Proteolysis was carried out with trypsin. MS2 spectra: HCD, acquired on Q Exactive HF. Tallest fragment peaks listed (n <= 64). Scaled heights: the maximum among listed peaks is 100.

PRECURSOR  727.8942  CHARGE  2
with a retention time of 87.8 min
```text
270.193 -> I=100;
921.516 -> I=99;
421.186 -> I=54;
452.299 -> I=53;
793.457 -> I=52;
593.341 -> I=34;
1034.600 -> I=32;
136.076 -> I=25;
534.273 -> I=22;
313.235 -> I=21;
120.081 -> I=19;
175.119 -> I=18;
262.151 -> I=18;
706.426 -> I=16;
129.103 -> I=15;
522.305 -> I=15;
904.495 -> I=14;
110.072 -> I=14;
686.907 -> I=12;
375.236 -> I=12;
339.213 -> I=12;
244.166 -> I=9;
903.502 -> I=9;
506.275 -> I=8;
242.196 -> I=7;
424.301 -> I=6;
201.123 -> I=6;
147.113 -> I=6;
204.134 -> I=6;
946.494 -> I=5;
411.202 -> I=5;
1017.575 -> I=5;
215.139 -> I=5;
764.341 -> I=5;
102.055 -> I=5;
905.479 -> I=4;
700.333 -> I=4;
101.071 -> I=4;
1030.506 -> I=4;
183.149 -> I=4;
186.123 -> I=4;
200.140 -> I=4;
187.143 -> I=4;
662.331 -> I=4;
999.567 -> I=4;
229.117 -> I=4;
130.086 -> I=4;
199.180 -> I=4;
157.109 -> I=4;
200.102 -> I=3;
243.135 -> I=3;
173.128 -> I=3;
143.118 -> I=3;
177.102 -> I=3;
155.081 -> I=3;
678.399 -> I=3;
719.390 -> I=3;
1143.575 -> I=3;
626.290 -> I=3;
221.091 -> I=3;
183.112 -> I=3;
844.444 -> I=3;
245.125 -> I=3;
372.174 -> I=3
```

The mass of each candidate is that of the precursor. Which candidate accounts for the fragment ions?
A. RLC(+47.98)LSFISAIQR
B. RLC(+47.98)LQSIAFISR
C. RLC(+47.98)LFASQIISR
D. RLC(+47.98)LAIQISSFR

Pick B, RLC(+47.98)LQSIAFISR. Matched b and y fragment ions: 6 for A, 13 for B, 8 for C and 6 for D.

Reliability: 90%
Identified fragments: {"101.07": "immonium Q", "120.08": "immonium F", "157.11": "y1-H2O", "173.13": "int. SI-CO", "175.12": "y1", "183.11": "int. SI-H2O", "201.12": "int. SI", "242.20": "a2", "245.13": "y2-NH3", "262.15": "y2", "270.19": "b2", "375.24": "y3", "421.19": "b3", "506.28": "a4", "522.31": "y4", "534.27": "b4", "593.34": "y5", "662.33": "b5", "706.43": "y6", "793.46": "y7", "903.50": "y8-H2O", "904.50": "y8-NH3", "921.52": "y8", "1017.58": "y9-NH3", "1034.60": "y9"}